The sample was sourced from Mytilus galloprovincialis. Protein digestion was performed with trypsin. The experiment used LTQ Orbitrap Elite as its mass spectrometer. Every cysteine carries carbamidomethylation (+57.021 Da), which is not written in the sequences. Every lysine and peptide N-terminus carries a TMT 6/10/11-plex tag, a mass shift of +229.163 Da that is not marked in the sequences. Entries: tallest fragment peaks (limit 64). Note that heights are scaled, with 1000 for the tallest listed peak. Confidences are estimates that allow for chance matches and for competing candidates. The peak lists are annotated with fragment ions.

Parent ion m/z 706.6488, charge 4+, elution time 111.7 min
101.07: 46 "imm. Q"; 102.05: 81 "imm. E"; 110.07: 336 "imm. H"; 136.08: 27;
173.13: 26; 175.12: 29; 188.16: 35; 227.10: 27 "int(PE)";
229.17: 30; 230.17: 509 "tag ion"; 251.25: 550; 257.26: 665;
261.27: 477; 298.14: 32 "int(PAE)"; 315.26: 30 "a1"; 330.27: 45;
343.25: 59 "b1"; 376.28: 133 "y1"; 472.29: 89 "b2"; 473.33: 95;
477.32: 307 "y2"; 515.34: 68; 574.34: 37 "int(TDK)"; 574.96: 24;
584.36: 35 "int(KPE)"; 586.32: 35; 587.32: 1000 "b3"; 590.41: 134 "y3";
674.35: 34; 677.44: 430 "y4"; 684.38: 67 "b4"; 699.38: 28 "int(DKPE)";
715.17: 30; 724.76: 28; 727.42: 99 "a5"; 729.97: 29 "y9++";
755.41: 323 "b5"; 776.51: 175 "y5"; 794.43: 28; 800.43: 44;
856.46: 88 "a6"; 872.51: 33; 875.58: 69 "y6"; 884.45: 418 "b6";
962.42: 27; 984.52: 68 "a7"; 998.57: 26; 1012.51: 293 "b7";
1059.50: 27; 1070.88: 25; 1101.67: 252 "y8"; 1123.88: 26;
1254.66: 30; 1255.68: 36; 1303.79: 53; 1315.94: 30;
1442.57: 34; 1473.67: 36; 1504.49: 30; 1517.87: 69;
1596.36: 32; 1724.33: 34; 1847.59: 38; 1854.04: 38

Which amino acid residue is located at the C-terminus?
K, that is, lysine.

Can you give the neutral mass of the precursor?
Applying (m/z − 1.00728) × 4 yields 2822.566 Da.

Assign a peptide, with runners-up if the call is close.
LEDPAEQHTDKPEVVSITK [99%]